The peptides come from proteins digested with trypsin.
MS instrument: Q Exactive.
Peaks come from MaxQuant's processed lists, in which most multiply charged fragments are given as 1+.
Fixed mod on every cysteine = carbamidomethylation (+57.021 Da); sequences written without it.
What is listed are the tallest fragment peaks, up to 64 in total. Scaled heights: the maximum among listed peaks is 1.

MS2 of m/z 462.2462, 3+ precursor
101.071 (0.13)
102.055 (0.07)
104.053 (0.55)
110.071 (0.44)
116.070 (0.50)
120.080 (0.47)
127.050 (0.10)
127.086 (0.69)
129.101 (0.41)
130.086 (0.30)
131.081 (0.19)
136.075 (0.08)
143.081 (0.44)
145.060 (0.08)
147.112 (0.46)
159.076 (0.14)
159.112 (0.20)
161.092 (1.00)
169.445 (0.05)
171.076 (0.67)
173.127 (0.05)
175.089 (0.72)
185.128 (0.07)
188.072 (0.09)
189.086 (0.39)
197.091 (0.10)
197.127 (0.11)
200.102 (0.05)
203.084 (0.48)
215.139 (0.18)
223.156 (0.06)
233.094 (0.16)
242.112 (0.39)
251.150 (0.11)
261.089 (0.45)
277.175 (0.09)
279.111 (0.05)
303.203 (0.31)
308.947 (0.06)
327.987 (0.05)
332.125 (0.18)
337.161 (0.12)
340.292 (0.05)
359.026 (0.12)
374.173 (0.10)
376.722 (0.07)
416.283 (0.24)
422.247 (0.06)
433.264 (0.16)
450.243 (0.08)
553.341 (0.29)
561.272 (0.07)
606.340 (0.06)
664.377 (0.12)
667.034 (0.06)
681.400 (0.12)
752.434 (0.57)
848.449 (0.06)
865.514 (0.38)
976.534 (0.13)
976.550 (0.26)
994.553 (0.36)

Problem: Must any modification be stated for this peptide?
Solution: No, there is none to report.

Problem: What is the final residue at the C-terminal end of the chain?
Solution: Lysine, symbol K.

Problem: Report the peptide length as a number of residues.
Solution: A total of 13 residues.

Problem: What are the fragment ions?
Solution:
m/z 147.112: y1 +K
m/z 303.203: y3 +GV
m/z 416.283: y4 +L
m/z 553.341: y5 +H
m/z 277.175: y5 2+
m/z 681.400: y6 +Q
m/z 752.434: y7 +A
m/z 376.722: y7 2+
m/z 865.514: y8 +L
m/z 433.264: y8 2+
m/z 994.553: y9 +E
m/z 189.086: b2 +TS
m/z 129.101: y1-H2O
m/z 130.086: y1-NH3
m/z 664.377: y6-NH3
m/z 976.550: y9-H2O
m/z 171.076: b2-H2O
m/z 242.112: b3-H2O
m/z 561.272: b11-H2O 2+
m/z 161.092: a2
m/z 131.081: internal-SA-CO
m/z 159.076: internal-SA
m/z 175.089: internal-AM-CO
m/z 185.128: internal-LA
m/z 200.102: internal-AQ
m/z 203.084: internal-AM
m/z 223.156: internal-HL-CO
m/z 233.094: internal-ME-CO
m/z 251.150: internal-HL
m/z 261.089: internal-ME
m/z 332.125: internal-AME
m/z 337.161: internal-AQH
m/z 374.173: internal-MEL
m/z 450.243: internal-LAQH
m/z 101.071: immonium Q
m/z 102.055: immonium E
m/z 104.053: immonium M
m/z 110.071: immonium H

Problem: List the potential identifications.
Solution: TSAMELAQHLGVK, 0.99